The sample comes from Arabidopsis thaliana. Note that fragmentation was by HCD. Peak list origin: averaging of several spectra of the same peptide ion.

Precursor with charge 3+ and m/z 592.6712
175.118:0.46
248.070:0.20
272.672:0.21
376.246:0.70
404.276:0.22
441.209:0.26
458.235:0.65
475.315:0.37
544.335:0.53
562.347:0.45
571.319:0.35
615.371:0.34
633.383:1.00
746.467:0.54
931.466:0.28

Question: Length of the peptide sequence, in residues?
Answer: Residue count: 14.

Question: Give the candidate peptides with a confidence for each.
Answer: [iTRAQ8plex]-AVSAIVSC[Carbamidomethyl]LLGPER
Confidence in the match: confident, 99%

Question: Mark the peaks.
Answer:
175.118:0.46 [y1]
248.070:0.20 [int SC[Carbamidomethyl]]
272.672:0.21 [?]
376.246:0.70 [b1]
404.276:0.22 [?]
441.209:0.26 [y4-NH3]
458.235:0.65 [y4]
475.315:0.37 [b2]
544.335:0.53 [b3-H2O]
562.347:0.45 [b3]
571.319:0.35 [y5]
615.371:0.34 [b4-H2O]
633.383:1.00 [b4]
746.467:0.54 [b5]
931.466:0.28 [y8]

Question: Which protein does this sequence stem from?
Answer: CBBY-like protein (CBBY, Q94K71), residues 204 to 217.

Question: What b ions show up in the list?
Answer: b1, b2, b3, b4 and b5.

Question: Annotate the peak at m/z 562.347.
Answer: The signal at m/z 562.347 corresponds to b3, namely the first 3 residues (AVS), charge 1+.